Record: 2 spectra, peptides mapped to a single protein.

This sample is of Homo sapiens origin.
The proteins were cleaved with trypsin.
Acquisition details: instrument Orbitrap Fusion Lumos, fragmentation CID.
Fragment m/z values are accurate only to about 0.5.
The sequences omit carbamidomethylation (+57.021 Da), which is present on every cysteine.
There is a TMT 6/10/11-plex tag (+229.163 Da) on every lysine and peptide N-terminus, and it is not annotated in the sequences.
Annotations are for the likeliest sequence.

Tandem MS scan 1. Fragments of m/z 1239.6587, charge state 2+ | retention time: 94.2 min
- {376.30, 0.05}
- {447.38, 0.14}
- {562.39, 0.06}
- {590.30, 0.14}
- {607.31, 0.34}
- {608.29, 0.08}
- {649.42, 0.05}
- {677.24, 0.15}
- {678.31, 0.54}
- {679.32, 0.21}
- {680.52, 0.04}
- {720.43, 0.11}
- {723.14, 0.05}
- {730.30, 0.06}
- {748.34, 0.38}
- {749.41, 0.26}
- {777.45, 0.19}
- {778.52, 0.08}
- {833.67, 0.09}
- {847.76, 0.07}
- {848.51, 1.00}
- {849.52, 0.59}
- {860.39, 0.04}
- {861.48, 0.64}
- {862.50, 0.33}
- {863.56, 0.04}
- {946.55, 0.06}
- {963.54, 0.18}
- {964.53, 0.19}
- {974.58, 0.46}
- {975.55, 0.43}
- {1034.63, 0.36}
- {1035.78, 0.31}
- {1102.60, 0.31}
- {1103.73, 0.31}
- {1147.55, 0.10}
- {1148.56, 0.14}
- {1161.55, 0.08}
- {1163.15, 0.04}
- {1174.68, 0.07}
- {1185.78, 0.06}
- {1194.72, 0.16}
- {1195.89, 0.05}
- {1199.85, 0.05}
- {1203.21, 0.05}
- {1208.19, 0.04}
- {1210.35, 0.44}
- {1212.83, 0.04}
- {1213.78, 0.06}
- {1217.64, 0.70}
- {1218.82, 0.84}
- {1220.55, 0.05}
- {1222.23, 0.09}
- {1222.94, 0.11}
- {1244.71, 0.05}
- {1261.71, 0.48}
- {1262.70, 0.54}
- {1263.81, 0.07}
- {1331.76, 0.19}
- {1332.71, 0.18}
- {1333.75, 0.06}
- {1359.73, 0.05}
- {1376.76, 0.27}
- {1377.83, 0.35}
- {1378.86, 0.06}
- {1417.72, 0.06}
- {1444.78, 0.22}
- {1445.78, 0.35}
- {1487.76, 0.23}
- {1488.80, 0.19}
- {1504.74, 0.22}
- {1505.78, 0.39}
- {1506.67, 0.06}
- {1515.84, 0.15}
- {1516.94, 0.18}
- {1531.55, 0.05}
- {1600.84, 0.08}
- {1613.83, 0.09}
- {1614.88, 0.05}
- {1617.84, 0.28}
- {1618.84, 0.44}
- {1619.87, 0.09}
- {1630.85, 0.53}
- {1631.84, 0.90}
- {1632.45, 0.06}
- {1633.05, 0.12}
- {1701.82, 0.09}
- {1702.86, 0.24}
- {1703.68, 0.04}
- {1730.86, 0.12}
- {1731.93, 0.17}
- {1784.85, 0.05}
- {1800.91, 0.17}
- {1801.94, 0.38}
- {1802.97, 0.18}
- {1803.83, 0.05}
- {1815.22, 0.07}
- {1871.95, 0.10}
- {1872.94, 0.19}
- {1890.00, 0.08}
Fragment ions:
376.30  y1
447.38  y2
562.39  a3
590.30  b3
607.31  y3
608.29  y3 isotope
649.42  a4
677.24  b4
678.31  y4
679.32  y4 isotope
720.43  a5
730.30  b5-H2O
748.34  b5
777.45  y5
778.52  y5 isotope
848.51  y6
849.52  y6 isotope
861.48  b6
862.50  b6 isotope
963.54  y7
974.58  b7
1034.63  y8
1102.60  b8
1147.55  y9
1217.64  b9
1244.71  y10-NH3
1261.71  y10
1331.76  b10
1332.71  b10 isotope
1359.73  y11-NH3
1376.76  y11
1444.78  b11
1487.76  y12-NH3
1488.80  y12-NH3 isotope
1504.74  y12
1515.84  b12
1600.84  y13-NH3
1613.83  b13-NH3
1614.88  b13-NH3 isotope
1617.84  y13
1630.85  b13
1701.82  b14
1730.86  y14
1784.85  y15-NH3
1800.91  b15
1801.94  y15
1802.97  y15 isotope
1871.95  b16
Ranking:
1) LSCSALLQDNIADAVACAK (very strong)

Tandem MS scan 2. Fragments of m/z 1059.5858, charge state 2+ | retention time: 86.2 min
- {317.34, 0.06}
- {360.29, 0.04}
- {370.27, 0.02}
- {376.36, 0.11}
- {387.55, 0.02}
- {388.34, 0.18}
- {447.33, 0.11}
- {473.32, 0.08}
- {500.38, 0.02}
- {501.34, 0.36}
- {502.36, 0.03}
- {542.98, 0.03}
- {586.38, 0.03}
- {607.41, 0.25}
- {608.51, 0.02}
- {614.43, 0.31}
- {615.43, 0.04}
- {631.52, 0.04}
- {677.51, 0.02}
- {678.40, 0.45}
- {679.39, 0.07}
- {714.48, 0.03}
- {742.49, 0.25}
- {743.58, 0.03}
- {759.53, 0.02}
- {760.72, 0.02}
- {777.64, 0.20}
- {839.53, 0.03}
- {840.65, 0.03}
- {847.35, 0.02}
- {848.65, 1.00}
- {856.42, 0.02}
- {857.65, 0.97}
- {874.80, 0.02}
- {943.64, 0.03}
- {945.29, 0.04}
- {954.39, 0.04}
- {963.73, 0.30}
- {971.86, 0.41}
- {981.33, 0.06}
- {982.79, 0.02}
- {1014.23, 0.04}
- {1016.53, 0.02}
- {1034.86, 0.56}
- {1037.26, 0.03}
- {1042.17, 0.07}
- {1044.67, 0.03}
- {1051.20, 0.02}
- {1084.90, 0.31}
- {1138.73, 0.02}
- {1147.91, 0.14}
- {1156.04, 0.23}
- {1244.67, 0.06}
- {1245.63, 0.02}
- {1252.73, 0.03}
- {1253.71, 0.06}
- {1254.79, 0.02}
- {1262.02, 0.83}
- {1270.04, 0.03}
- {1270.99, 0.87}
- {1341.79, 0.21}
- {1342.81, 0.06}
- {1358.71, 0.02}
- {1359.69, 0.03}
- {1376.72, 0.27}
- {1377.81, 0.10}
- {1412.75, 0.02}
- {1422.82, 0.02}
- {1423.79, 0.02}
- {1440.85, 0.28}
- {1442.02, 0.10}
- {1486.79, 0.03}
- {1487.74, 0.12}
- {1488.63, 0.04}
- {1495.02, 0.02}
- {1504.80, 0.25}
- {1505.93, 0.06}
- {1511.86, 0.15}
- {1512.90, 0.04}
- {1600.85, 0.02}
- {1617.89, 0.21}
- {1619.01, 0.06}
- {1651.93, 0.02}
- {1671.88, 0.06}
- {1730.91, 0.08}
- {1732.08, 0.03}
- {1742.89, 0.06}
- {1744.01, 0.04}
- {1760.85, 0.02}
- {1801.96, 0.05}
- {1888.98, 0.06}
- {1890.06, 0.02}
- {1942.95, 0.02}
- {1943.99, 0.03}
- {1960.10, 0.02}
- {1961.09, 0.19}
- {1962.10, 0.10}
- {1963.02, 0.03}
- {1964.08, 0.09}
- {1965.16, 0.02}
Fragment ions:
317.34  b1
360.29  a2
376.36  y1
388.34  b2
447.33  y2
473.32  a3
501.34  b3
502.36  b3 isotope
586.38  a4
607.41  y3
608.51  y3 isotope
614.43  b4
615.43  b4 isotope
631.52  y10++
678.40  y4
679.39  y4 isotope
714.48  a5
742.49  b5
743.58  b5 isotope
777.64  y5
839.53  b6-H2O
848.65  y6
857.65  b6
943.64  a7
963.73  y7
971.86  b7
1034.86  y8
1084.90  b8
1147.91  y9
1156.04  b9
1244.67  y10-NH3
1245.63  y10-NH3 isotope
1252.73  b10-H2O
1253.71  b10-NH3
1254.79  b10-NH3 isotope
1262.02  y10
1270.99  b10
1341.79  b11
1342.81  b11 isotope
1359.69  y11-NH3
1376.72  y11
1377.81  y11 isotope
1422.82  b12-H2O
1423.79  b12-NH3
1440.85  b12
1442.02  b12 isotope
1486.79  y12-H2O
1487.74  y12-NH3
1488.63  y12-NH3 isotope
1504.80  y12
1505.93  y12 isotope
1511.86  b13
1512.90  b13 isotope
1617.89  y13
1619.01  y13 isotope
1671.88  b14
1730.91  y14
1732.08  y14 isotope
1742.89  b15
1744.01  b15 isotope
1801.96  y15
Ranking:
1) SALLQDNIADAVACAK (very strong)

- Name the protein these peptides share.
  Lysozyme C (LYZ, P61626).

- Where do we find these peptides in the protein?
  LSCSALLQDNIADAVACAK (97-115), SALLQDNIADAVACAK (100-115).

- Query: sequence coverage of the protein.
  13% of the sequence (19 out of 148 residues).